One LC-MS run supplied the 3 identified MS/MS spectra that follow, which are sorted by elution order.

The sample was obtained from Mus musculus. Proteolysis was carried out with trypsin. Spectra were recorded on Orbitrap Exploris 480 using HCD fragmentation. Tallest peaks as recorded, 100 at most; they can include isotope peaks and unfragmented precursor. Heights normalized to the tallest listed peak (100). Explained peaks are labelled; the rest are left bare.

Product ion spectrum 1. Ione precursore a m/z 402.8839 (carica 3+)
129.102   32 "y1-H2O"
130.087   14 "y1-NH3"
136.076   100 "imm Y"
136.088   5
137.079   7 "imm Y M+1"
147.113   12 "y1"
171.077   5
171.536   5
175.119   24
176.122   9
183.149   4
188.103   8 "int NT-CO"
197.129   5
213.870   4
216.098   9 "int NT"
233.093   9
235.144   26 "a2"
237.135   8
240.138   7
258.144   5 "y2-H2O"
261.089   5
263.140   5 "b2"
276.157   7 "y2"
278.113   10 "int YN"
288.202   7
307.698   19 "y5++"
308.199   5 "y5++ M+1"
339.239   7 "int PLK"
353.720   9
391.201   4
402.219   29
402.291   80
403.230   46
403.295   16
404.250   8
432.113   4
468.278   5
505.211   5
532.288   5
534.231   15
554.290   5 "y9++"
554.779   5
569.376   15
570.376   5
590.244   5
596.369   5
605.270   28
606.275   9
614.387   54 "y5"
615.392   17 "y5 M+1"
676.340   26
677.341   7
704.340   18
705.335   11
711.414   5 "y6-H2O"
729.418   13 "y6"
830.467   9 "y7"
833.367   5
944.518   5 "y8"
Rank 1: VYNTDPLKEK
Estimated probability: 0.99
Formula: C54H87N13O18 | Cleavages seen: 7 of 9 | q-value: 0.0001

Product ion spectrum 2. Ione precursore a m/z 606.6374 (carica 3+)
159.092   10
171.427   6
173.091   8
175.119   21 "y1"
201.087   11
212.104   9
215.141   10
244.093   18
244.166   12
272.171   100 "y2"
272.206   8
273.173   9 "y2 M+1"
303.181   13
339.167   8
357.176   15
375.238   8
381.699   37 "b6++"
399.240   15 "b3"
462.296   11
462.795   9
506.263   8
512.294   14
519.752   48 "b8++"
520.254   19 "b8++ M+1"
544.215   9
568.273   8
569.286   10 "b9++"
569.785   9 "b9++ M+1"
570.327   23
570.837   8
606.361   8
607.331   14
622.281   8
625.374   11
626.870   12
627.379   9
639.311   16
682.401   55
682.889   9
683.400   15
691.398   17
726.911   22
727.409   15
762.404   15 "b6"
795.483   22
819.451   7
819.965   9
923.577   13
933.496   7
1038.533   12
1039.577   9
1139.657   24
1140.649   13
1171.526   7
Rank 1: RIEPHEFEVFFDPR
Estimated probability: 0.90
Formula: C85H120N22O23 | Cleavages seen: 6 of 13 | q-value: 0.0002
Probable second peptide in the scan: QDLPNAM[Oxidation]NAAEITDKLGLHSLR [z=4] - b2 244.093, b3 357.176, y3 375.238, y4 512.294, b5 568.273, b6 639.311, y6 682.401, y7 795.483, y8 923.577, y10 1139.657

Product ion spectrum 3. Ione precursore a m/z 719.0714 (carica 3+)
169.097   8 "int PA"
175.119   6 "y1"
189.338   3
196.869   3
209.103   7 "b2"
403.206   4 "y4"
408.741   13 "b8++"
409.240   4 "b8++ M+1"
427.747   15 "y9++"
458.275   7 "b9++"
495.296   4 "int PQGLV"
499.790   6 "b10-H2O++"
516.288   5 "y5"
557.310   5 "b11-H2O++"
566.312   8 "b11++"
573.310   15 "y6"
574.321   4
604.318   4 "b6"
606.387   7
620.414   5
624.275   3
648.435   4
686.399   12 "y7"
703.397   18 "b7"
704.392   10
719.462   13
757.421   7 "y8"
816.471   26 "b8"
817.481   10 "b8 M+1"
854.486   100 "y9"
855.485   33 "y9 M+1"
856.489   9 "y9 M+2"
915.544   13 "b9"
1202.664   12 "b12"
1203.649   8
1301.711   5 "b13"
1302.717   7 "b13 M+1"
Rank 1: AHPQGLVLVTDAVPALGLGNGR
Estimated probability: 0.99
Formula: C95H159N29O28 | Cleavages seen: 14 of 21 | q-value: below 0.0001